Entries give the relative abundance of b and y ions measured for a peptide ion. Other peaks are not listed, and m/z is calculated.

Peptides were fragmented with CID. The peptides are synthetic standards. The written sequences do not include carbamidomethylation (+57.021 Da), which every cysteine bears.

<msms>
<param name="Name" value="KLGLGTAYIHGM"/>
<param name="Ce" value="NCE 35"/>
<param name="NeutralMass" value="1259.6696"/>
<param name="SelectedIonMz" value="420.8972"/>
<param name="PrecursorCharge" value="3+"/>
<mz_values>150.058 207.080 229.115 242.186 285.684 310.647 321.203 344.139 346.165 396.689 402.734 412.292 457.223 459.276 469.313 510.253 527.806 556.317 566.795 570.361 620.286 641.398 691.323</mz_values>
<intensity_values>32 63 63 16 48 381 254 95 238 63 428 159 730 79 79 48 48 238 32 127 1000 159 79</intensity_values>
<ion>"y1+" "y2+" "y4++" "b2+" "b6++" "y5++" "b7++" "y3+" "y6++" "y7++" "b8++" "b4+" "y4+" "b9++" "b5+" "y10++" "b10++" "b11++" "y11++" "b6+" "y5+" "b7+" "y6+"</ion>
</msms>

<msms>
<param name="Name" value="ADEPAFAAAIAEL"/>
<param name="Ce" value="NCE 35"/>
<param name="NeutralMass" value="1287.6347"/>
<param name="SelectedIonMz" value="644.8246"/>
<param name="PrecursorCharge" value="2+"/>
<mz_values>261.145 316.114 332.182 413.167 445.266 484.204 516.303 587.340 631.272 658.377 702.309 773.346 805.445 844.384 876.483 957.468 973.535 1028.505 1157.547</mz_values>
<intensity_values>60 80 140 30 110 110 350 520 1000 440 370 310 80 180 20 300 140 130 40</intensity_values>
<ion>"y2+" "b3+" "y3+" "b4+" "y4+" "b5+" "y5+" "y6+" "b6+" "y7+" "b7+" "b8+" "y8+" "b9+" "y9+" "b10+" "y10+" "b11+" "b12+"</ion>
</msms>

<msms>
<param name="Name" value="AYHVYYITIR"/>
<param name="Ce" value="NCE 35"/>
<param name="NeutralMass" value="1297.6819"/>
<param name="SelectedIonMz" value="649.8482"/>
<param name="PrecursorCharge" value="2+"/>
<mz_values>288.203 372.167 389.251 471.235 502.335 532.798 614.330 634.298 665.398 797.362 828.461 910.446 927.530 1011.493 1064.589</mz_values>
<intensity_values>10 370 70 220 80 1000 60 120 210 60 880 60 530 10 50</intensity_values>
<ion>"y2+" "b3+" "y3+" "b4+" "y4+" "y8++" "y9++" "b5+" "y5+" "b6+" "y6+" "b7+" "y7+" "b8+" "y8+"</ion>
</msms>

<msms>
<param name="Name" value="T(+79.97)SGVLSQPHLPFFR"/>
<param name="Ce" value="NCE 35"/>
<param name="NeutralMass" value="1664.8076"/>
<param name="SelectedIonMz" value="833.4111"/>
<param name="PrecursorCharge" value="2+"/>
<mz_values>322.187 326.075 425.143 457.256 469.256 494.218 521.285 538.227 564.801 566.309 621.343 670.877 679.393 699.388 742.904 746.355 753.318 816.452 913.504 987.430 1041.563 1100.514 1128.595 1241.679 1344.635 1397.769 1491.703</mz_values>
<intensity_values>30 10 40 10 20 60 40 30 80 1000 240 160 110 420 350 20 150 240 820 40 170 320 210 80 10 10 10</intensity_values>
<ion>"y2+" "b3+" "b4+" "y7++" "y3+" "b9++" "y8++" "b5+" "y9++" "y4+" "y10++" "y11++" "y5+" "y12++" "y13++" "b13++" "b7+" "y6+" "y7+" "b9+" "y8+" "b10+" "y9+" "y10+" "b12+" "y12+" "b13+"</ion>
</msms>

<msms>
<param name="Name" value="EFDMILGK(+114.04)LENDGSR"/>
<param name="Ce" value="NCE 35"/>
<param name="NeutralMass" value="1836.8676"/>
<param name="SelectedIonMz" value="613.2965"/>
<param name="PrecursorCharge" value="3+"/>
<mz_values>274.625 319.172 339.146 395.688 434.199 516.757 545.268 548.242 581.302 601.810 636.270 658.352 677.285 723.872 749.354 781.386 788.869 790.369 806.375</mz_values>
<intensity_values>10 60 30 150 50 100 1000 230 10 970 10 500 200 90 20 180 50 90 10</intensity_values>
<ion>"y5++" "y3+" "y6++" "y7++" "y4+" "y8++" "y9++" "y5+" "b9++" "y10++" "b5+" "y11++" "y6+" "y12++" "b6+" "y13++" "b13++" "y7+" "b7+"</ion>
</msms>

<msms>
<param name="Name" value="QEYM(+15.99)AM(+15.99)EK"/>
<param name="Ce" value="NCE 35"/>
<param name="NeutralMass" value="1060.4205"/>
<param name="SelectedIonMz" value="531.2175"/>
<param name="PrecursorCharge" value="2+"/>
<mz_values>247.618 258.108 276.155 321.135 402.667 421.172 423.191 467.188 494.228 568.207 639.244 641.263 786.280 804.327 915.322 933.369</mz_values>
<intensity_values>10 280 130 20 150 150 260 350 460 170 30 640 160 1000 140 100</intensity_values>
<ion>"y4++" "b2+" "y2+" "y5++" "y6++" "b3+" "y3+" "y7++" "y4+" "b4+" "b5+" "y5+" "b6+" "y6+" "b7+" "y7+"</ion>
</msms>

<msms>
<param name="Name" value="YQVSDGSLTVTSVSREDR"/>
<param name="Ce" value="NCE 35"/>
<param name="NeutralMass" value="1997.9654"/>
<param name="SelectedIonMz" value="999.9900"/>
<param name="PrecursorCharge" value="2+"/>
<mz_values>290.146 575.290 631.839 675.355 703.865 761.390 854.429 918.458 1406.723 1709.834 1824.861</mz_values>
<intensity_values>20 20 20 10 1000 20 50 10 20 60 120</intensity_values>
<ion>"y2+" "y4+" "y11++" "y12++" "y13++" "y6+" "y16++" "y17++" "y13+" "b16+" "b17+"</ion>
</msms>

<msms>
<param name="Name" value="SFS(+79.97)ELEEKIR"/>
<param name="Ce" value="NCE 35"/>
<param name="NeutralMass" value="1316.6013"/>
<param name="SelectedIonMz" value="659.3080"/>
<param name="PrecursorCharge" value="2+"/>
<mz_values>235.108 288.203 337.695 394.237 402.106 416.298 458.759 515.710 531.149 542.258 545.341 572.252 615.792 644.233 674.383 773.275 787.467 902.318 916.510 1030.413 1083.508 1143.497</mz_values>
<intensity_values>190 220 60 40 50 520 320 40 110 570 560 110 210 210 420 80 340 110 1000 30 50 110</intensity_values>
<ion>"b2+" "y2+" "y5++" "y6++" "b3+" "y3+" "y7++" "b8++" "b4+" "y8++" "y4+" "b9++" "y9++" "b5+" "y5+" "b6+" "y6+" "b7+" "y7+" "b8+" "y8+" "b9+"</ion>
</msms>

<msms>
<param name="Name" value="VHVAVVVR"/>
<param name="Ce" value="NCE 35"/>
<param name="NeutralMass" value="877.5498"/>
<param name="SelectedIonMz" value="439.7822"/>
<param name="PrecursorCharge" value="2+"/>
<mz_values>175.119 237.135 272.184 274.187 336.203 373.256 390.248 407.240 472.324 506.309 543.361 605.377 642.430 704.445 779.489</mz_values>
<intensity_values>61 720 37 24 402 61 463 73 98 110 549 49 1000 24 24</intensity_values>
<ion>"y1+" "b2+" "y5++" "y2+" "b3+" "y3+" "y7++" "b4+" "y4+" "b5+" "y5+" "b6+" "y6+" "b7+" "y7+"</ion>
</msms>

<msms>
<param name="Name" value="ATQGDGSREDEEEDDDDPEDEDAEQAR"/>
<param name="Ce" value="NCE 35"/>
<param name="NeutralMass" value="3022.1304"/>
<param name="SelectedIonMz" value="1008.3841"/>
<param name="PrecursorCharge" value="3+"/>
<mz_values>374.215 473.199 503.257 574.294 580.247 617.253 637.760 689.321 702.779 752.787 760.293 773.354 817.806 818.364 875.320 902.396 933.391 939.343 981.359 1017.423 1045.881 1061.378 1062.433 1103.394 1125.899 1146.466 1159.486 1167.915 1225.429 1260.948 1274.513 1275.508 1325.469 1333.490 1362.001 1389.540 1404.551 1425.017 1426.030 1504.567 1519.578 1619.594 1749.632 1864.659</mz_values>
<intensity_values>60 40 80 140 430 10 70 180 30 30 50 70 70 210 210 40 1000 60 70 50 90 10 70 120 10 90 630 40 110 100 110 250 120 70 130 140 80 60 50 70 40 30 20 100</intensity_values>
<ion>"y3+" "b5+" "y4+" "y5+" "y10++" "b7+" "y11++" "y6+" "b13++" "y13++" "b14++" "b8+" "b15++" "y7+" "b16++" "b9+" "y8+" "y16++" "b18++" "b10+" "b19++" "y18++" "y9+" "b20++" "y19++" "b11+" "y10+" "b21++" "b22++" "b23++" "y11+" "b12+" "b24++" "y23++" "y24++" "y12+" "b13+" "b26++" "y25++" "y13+" "b14+" "y14+" "b16+" "b17+"</ion>
</msms>

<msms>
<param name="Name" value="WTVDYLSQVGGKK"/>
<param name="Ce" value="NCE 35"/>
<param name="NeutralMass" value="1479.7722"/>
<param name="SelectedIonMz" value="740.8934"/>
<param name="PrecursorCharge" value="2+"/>
<mz_values>275.208 288.134 332.229 389.251 488.319 490.282 502.230 547.796 597.330 616.378 647.854 665.293 667.841 703.410 778.377 816.494 865.409 979.557 993.468 1092.536 1094.584 1149.557 1193.652 1206.579 1294.700 1334.674</mz_values>
<intensity_values>13 145 53 237 184 105 237 171 619 158 382 105 118 1000 79 697 26 816 53 92 790 39 553 26 79 118</intensity_values>
<ion>"y2+" "b2+" "y3+" "y4+" "y5+" "y9++" "b4+" "y10++" "y11++" "y6+" "y12++" "b5+" "b12++" "y7+" "b6+" "y8+" "b7+" "y9+" "b8+" "b9+" "y10+" "b10+" "y11+" "b11+" "y12+" "b12+"</ion>
</msms>

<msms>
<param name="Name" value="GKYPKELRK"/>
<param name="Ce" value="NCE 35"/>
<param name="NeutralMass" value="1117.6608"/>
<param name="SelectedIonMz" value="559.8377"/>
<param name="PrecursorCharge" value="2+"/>
<mz_values>186.124 303.214 337.221 349.187 385.748 416.298 446.240 467.279 486.785 531.327 545.341 673.436 703.377 770.488 933.552 972.562</mz_values>
<intensity_values>128 13 64 359 77 167 77 500 179 13 115 51 90 1000 115 51</intensity_values>
<ion>"b2+" "y2+" "y5++" "b3+" "y6++" "y3+" "b4+" "y7++" "b8++" "y8++" "y4+" "y5+" "b6+" "y6+" "y7+" "b8+"</ion>
</msms>